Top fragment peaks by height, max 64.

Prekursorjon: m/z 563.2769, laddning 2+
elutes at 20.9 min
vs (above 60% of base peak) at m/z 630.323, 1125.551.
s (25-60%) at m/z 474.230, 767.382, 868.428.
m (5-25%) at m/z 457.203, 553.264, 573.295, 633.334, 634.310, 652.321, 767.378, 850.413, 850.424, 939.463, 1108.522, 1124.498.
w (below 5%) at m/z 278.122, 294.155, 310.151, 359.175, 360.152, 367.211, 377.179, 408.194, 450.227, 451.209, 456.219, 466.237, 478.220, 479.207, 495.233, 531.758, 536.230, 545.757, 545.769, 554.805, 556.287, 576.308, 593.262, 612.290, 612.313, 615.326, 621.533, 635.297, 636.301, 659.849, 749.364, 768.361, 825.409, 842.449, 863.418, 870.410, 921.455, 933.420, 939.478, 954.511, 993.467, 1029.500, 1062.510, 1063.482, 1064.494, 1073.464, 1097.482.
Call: WATHGVPSDR
Reliability: 99%
Molecular formula: C49H72N16O15
Precursor error: +2.6 ppm
Share of listed intensity explained: 64%
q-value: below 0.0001
Protein: Glutamine--fructose-6-phosphate aminotransferase [isomerizing] (glmS, A0A3M7TI62)
Neutral mass: 1124.539 Da
Residues whose order the peaks leave open: S8-R10
Explained peaks:
y3	377.179
y4	474.230
y5	573.295
y6	630.323
y7	767.378
y8	868.428
y9	939.463
b3	359.175
b6	652.321
b7	749.364
y3-NH3	360.152
y4-H2O	456.219
y4-NH3	457.203
y6-H2O	612.313
y8-H2O	850.413
y9-H2O	921.455
b4-H2O	478.220
b6-H2O	634.310
b9-H2O	933.420
p	1125.551
int HGV	294.155
int ATH	310.151

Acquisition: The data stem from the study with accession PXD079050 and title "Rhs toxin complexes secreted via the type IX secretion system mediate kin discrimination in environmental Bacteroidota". The sample originates from Chryseobacterium nematophagum. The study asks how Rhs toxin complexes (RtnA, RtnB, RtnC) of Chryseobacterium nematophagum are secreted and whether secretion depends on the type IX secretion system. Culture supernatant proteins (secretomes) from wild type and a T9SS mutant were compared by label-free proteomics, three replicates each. Conditions of this sample: material: culture supernatant (secreted proteins); time: overnight culture; extract: TCA precipitation. The protease here was trypsin. What were the spectra measured on? timsTOF HT.